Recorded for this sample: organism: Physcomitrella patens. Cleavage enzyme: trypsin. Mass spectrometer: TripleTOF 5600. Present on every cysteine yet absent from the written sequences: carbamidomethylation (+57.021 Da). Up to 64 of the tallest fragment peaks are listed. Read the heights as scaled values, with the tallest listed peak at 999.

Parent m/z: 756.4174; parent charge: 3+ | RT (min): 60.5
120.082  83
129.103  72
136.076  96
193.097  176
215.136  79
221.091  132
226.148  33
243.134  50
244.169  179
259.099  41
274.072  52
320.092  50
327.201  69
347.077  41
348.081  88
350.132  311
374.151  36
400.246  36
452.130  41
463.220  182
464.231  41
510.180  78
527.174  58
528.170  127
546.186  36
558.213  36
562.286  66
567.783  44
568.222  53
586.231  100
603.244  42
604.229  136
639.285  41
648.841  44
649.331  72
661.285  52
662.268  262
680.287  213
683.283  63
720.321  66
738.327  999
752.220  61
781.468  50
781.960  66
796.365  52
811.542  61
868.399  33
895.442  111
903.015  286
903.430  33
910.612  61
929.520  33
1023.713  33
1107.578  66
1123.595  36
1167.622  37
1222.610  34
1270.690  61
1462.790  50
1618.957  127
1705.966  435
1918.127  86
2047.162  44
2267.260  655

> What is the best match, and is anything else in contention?
GYELVSGGTENHLVLVNLKPK
Probability: 99%

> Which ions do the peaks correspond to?
2267.260 prec, 1705.966 y16, 350.132 b3, 903.015 y17^2, 463.220 b4, 244.169 y2, 193.097 a2, 221.091 b2, 1618.957 y15, 136.076 imm. Y, 1918.127 y18, 129.103 y1-H2O, 649.331 b6, 562.286 b5, 811.542 y7, 910.612 y8, 781.468 y14^2, 2047.162 y19, 1023.713 y9

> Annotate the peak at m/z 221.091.
The annotation at m/z 221.091 is b2, which stands for the first 2 residues (GY), charge 1+.

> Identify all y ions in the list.
y2, y7, y8, y9, y14, y15, y16, y17, y18 and y19.

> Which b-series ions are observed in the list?
b2, b3, b4, b5 and b6.